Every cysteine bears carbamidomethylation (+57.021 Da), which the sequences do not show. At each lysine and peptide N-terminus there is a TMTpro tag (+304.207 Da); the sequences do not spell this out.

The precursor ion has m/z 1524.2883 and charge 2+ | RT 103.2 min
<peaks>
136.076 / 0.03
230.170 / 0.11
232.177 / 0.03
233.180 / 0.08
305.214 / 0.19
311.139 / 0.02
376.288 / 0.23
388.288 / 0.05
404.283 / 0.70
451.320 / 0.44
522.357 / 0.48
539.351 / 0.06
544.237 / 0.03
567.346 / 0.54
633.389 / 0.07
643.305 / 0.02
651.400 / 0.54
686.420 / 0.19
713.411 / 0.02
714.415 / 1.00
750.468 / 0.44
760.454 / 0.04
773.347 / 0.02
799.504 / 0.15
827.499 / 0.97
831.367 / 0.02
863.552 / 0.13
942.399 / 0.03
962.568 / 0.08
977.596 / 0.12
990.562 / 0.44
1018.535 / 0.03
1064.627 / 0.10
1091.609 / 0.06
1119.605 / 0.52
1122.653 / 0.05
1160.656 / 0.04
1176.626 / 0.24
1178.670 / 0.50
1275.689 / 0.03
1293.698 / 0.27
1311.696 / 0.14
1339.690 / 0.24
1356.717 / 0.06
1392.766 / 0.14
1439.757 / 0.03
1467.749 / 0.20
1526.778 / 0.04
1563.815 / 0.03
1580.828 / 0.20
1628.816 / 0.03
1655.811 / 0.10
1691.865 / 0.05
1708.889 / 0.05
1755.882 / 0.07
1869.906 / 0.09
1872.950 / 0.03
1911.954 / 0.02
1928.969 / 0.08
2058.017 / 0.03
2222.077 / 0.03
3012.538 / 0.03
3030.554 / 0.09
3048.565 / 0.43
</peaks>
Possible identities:
1. VYFIYEGYQGMVDGGSNIVEAK - confident
Theoretical neutral mass: 3046.5607 Da
Mass error: +0.4 ppm
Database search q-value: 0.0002
From protein: ATP-dependent 6-phosphofructokinase, platelet type (Pfkp, P47860)
Position in protein: 57-78
Neutral mass: 3046.562 Da
Order taken from the database: G10-M11
Fragment assignments: imm(Y) at 136.076, tag ion at 305.214, int. YF at 311.139, a(1) at 376.288, b(1) at 404.283, y(1) at 451.320, y(2) at 522.357, a(2) at 539.351, b(2) at 567.346, y(3)-H2O at 633.389, y(3) at 651.400, a(3) at 686.420, b(3) at 714.415, y(4) at 750.468, a(4) at 799.504, b(4) at 827.499, y(5) at 863.552, a(5) at 962.568, y(6) at 977.596, b(5) at 990.562, y(7) at 1064.627, a(6) at 1091.609, b(6) at 1119.605, y(9)-H2O at 1160.656, b(7) at 1176.626, y(9) at 1178.670, y(10)-H2O at 1275.689, y(10) at 1293.698, a(8) at 1311.696, b(8) at 1339.690, y(11) at 1392.766, a(9) at 1439.757, b(9) at 1467.749, y(13) at 1580.828, b(11) at 1655.811, y(14)-NH3 at 1691.865, y(14) at 1708.889, b(13) at 1869.906, y(16)-NH3 at 1911.954, y(16) at 1928.969, y(17) at 2058.017

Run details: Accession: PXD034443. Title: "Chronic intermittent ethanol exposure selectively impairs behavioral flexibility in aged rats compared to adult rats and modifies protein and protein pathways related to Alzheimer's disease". Species sampled: Rattus norvegicus. Sample details: material: hippocampus; time: young adult (8 weeks old at start); tmt mix: ethanol gavage and water gavage rats; fraction: 6. Proteins were subjected to digestion with trypsin. Analysis was carried out on Q Exactive HF.